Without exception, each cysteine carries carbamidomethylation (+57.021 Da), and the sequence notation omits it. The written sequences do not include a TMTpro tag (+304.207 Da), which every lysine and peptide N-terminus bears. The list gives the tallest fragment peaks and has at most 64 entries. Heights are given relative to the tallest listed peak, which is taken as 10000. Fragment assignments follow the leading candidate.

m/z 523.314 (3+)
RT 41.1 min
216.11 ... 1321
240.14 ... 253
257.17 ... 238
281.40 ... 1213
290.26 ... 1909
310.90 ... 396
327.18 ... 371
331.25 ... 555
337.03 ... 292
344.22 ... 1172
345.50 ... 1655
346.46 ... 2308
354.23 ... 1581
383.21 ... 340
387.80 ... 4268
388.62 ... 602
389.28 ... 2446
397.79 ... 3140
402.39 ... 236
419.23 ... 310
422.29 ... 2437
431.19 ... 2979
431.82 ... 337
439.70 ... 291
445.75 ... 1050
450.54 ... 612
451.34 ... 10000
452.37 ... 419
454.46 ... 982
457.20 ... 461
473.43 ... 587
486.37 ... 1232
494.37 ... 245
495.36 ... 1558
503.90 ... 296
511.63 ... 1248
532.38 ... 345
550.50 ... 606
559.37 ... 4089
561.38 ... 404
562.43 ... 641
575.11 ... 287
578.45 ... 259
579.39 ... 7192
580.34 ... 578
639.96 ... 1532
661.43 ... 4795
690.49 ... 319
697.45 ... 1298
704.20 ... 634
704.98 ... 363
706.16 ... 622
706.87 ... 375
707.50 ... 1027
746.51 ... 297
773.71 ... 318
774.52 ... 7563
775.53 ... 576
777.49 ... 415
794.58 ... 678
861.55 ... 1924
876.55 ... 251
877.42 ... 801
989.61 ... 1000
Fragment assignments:
y1	451.34
y2	579.39
y2 2+	290.26
y3	707.50
y3 2+	354.23
y4	794.58
y4 2+	397.79
y5 2+	454.46
b1	419.23
b2	532.38
b3	661.43
b4	774.52
b4 2+	387.80
b5	861.55
b5 2+	431.19
b6	989.61
b6 2+	495.36
b7 2+	559.37
y2-H2O	561.38
y2-NH3	562.43
y3-NH3	690.49
y4-NH3	777.49
b5-H2O 2+	422.29
b6-H2O 2+	486.37
y1 iso1	452.37
y2 iso1	580.34
b4 iso1	775.53
What it could be:
* NLEISQQK [secure]
Chemical formula: C56[13C]14H120N14[15N]4O21
Calculated mass: 1566.9227 Da
Bond coverage: 7 of 7
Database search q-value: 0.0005
From protein: 3'-5' RNA helicase YTHDC2 (YTHDC2, Q9H6S0)
Neutral mass: 1566.920 Da

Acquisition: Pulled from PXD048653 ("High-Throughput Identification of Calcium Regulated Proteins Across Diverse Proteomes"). The specimen is from Homo sapiens. HEK293T lysate mixed with EGTA, CaCl2, MgCl2 or both, heated 42-62 °C, soluble fraction collected; reduced, alkylated, SP3 cleanup, LysC/trypsin digestion, TMTpro labelling, fractionation; Orbitrap Eclipse LC-MS/MS. Experimental condition: strain: HEK293T; material: cell lysate, soluble fraction after heating; treatment: thermal gradient 42-62 °C (PISA); fraction: 3. Digestion was done with trypsin. The instrument in this experiment was Orbitrap Eclipse; ions were fragmented by CID. Fragment tolerance: 0.5 m/z.